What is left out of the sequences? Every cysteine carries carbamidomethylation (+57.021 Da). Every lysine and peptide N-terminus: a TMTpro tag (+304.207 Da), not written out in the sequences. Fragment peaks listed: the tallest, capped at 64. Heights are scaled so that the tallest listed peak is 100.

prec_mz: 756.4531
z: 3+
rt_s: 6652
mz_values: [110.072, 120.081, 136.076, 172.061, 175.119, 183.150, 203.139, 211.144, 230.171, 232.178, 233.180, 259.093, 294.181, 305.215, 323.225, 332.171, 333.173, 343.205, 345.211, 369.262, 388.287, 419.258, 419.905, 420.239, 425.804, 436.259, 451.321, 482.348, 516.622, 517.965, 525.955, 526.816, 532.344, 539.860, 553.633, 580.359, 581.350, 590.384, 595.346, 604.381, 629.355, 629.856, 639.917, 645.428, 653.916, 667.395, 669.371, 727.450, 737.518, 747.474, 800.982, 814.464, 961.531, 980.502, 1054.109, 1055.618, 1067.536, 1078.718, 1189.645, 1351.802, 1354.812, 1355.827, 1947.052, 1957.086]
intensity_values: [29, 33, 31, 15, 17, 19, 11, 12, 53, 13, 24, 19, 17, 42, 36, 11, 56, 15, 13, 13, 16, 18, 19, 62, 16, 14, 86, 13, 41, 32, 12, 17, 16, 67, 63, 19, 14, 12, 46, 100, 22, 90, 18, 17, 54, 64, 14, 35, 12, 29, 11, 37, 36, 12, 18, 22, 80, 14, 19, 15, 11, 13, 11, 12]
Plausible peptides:
* KLLDEVFFSEK (99%)
Modifications: only the fixed ones | Molecular formula: C88[13C]21H174N16[15N]6O28 | Precursor mass error: -0.9 ppm | Backbone bonds with an ion: 10 of 10 | Organism: Homo sapiens | Observed mass: 2266.337 Da
Peak labels: 120.081 (F immonium), 305.215 (tag ion), 369.262 (b1++), 425.804 (b2++), 451.321 (y1), 482.348 (b3++), 539.860 (b4++), 580.359 (y2), 604.381 (b5++), 653.916 (b6++), 667.395 (y3), 727.450 (b7++), 737.518 (b1), 800.982 (b8++), 814.464 (y4), 961.531 (y5), 1078.718 (b4), 1189.645 (y7)

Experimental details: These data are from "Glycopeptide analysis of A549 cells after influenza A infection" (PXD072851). Conditions of this sample: organism: Homo sapiens; influenza A virus; strain: A549; material: cells; fraction: F14. Protease: trypsin. Fragmented by HCD.